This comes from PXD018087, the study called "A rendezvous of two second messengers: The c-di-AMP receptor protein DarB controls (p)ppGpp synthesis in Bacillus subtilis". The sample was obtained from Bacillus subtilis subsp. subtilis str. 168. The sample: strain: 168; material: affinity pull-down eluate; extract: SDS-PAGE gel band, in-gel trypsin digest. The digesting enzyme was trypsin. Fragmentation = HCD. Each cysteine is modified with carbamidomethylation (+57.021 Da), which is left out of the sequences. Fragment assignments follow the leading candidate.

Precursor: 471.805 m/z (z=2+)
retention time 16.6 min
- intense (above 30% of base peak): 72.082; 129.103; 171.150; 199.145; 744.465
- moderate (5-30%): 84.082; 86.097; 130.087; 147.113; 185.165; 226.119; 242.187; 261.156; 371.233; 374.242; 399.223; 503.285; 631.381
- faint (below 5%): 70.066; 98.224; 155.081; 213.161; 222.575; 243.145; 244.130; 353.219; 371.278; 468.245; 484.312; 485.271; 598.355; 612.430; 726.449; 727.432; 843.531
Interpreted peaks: [(147.11, "y1 +K"), (261.16, "y2 +N"), (374.24, "y3 +L"), (503.29, "y4 +E"), (631.38, "y5 +K"), (744.47, "y6 +L"), (843.53, "y7 +V"), (199.15, "b2 +VV"), (129.10, "y1-H2O"), (130.09, "y1-NH3"), (243.15, "y2-H2O"), (244.13, "y2-NH3"), (485.27, "y4-H2O"), (726.45, "y6-H2O"), (727.43, "y6-NH3"), (171.15, "a2"), (185.17, "internal VL-CO"), (213.16, "internal VL"), (242.19, "internal LK"), (353.22, "internal LKE-H2O"), (371.23, "internal LKE"), (484.31, "internal LKEL"), (72.08, "imm. V"), (84.08, "imm. K-NH3"), (86.10, "imm. L/I")]
Match: VVLKELNK 99%
PTMs: none | Intensity explained: 94% | Backbone bonds with an ion: 7 of 7 | From protein: Cyclic di-AMP receptor B (darB, O31698) | Taxon: Bacillus subtilis | Measured neutral mass: 941.595 Da | Order taken from the database: none